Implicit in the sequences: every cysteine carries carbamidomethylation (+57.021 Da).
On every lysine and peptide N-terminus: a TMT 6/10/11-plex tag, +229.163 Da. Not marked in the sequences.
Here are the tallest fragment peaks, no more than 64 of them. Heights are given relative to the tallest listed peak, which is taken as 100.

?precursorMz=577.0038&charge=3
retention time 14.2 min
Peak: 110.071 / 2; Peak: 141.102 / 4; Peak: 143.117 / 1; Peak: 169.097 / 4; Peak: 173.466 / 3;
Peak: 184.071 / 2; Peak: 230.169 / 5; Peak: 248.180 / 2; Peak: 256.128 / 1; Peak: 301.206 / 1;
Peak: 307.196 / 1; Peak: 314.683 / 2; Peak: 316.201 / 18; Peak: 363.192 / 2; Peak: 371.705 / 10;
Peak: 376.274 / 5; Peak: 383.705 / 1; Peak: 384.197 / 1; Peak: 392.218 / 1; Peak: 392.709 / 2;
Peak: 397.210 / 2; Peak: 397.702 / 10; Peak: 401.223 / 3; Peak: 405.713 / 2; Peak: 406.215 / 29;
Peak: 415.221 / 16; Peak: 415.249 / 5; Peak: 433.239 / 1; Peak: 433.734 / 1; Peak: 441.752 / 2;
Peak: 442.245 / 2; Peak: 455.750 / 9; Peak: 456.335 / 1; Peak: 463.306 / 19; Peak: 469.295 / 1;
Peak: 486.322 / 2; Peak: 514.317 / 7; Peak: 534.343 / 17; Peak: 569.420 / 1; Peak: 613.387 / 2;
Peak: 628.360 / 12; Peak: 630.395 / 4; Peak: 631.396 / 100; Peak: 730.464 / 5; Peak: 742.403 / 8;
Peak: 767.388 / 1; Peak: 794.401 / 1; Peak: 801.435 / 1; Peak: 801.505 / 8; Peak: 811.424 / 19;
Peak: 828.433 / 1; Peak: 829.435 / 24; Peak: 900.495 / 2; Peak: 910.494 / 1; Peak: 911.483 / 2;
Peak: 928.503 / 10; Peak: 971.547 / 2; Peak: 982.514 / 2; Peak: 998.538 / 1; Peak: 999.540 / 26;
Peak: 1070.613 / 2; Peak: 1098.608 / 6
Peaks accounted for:
  376.274 y1 +K
  463.306 y2 +S
  534.343 y3 +A
  631.396 y4 +P
  316.201 y4++
  730.464 y5 +V
  801.505 y6 +A
  301.206 b1 +A
  415.249 b2 +N
  514.317 b3 +V
  628.360 b4 +N
  742.403 b5 +N
  829.435 b6 +S
  928.503 b7 +V
  999.540 b8 +A
  1098.608 b9 +V
  613.387 y4-H2O
  307.196 y4-H2O++
  811.424 b6-H2O
  910.494 b7-H2O
  911.483 b7-NH3
  982.514 b8-NH3
  486.322 a3
  801.435 a6
  971.547 a8
  1070.613 a9
  141.102 int PA-CO
  169.097 int PA
  256.128 int PAS
  230.169 whole tag
Match: ANVNNSVAVPASK (almost certain)
Modifications: only the fixed ones
Formula: C69[13C]8H131N19[15N]2O23
Precursor mass error: -2.3 ppm
Share of listed intensity explained: 73%
Cleavages seen: 12 of 12
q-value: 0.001
Organism: Chaetomium thermophilum
Residues the ladder does not order: none

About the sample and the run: Source organism: Thermochaetoides thermophila. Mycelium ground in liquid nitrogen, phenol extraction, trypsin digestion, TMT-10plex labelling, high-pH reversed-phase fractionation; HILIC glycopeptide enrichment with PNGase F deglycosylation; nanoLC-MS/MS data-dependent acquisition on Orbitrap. Digestion enzyme: trypsin. Spectra from Q Exactive Plus, fragmentation method HCD.